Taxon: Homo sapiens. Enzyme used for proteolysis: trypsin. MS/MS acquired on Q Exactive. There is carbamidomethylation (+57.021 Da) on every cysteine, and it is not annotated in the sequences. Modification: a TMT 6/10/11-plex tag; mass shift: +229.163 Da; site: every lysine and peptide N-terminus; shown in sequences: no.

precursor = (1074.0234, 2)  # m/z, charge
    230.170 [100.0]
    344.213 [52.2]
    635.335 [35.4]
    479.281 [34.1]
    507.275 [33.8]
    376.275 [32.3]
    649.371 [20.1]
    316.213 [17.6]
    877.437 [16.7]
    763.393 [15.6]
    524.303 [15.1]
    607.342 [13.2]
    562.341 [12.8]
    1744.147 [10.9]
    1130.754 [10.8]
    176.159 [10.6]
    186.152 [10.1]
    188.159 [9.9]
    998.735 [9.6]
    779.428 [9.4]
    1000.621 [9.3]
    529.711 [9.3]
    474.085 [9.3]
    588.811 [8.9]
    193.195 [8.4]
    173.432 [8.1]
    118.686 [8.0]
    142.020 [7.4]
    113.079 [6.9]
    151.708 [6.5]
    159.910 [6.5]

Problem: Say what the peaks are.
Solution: 376.28 = y1, 562.34 = y3, 649.37 = y4, 344.21 = b1, 507.28 = b2, 635.34 = b3, 763.39 = b4, 877.44 = b5, 479.28 = a2, 607.34 = a3, 230.17 = intact tag

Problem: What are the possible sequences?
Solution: NYQQNYQNSESGEK (firm)

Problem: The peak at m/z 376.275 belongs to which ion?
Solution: m/z 376.275 is due to y1, that is, the last residue (K), charge 1+.

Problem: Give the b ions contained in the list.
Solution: b1, b2, b3, b4 and b5.

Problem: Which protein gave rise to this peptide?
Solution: Y-box-binding protein 1 (YBX1, P67809), residues 157 to 170.

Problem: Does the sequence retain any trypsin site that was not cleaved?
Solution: No site was missed.